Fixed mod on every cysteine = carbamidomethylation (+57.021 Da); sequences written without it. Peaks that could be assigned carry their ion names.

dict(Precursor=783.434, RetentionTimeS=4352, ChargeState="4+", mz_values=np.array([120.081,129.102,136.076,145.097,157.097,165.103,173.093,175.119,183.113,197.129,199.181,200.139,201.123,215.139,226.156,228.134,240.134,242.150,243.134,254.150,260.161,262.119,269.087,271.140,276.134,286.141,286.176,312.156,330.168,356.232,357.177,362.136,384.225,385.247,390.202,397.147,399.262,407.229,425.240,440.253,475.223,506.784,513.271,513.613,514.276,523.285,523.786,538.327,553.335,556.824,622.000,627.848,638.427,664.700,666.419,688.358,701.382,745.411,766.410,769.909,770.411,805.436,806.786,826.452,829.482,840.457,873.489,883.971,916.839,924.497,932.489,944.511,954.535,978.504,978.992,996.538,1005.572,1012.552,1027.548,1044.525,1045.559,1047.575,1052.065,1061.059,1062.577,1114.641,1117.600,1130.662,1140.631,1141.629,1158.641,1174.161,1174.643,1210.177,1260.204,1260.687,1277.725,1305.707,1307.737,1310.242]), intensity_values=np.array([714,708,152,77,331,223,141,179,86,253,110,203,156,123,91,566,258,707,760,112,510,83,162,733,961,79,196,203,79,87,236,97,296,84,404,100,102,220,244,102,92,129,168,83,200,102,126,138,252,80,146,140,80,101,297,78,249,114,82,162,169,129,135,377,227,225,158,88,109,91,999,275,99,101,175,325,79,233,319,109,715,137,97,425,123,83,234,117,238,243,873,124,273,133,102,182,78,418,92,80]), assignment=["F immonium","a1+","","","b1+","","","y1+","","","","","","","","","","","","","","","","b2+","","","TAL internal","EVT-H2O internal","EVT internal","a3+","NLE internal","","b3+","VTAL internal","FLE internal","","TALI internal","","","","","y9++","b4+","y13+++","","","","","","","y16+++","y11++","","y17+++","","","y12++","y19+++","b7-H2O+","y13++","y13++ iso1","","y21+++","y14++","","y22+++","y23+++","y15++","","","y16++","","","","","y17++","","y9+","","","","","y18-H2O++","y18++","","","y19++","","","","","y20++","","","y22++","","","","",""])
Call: [Carbamyl]-LNLEVTALIEKPDIHFLEPLESGRPTR
ID confidence: fairly confident, 90%
Modifications: carbamylation on the N-terminus | Monoisotopic mass: 3129.6822 Da | Bonds covered: 18 of 26 | Observed mass: 3129.707 Da | Stretches of unproven order: L17-E18, P19-T26

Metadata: Sample from Homo sapiens. Recorded for this sample: clinical group: histologically normal; time: adult; material: monocytes; extract: basic reversed-phase peptide fractionation; method: basic reversed-phase fractionation, LTQ Orbitrap Elite; fraction: 02. The protein sample was treated with trypsin for digestion. Acquired with HCD fragmentation.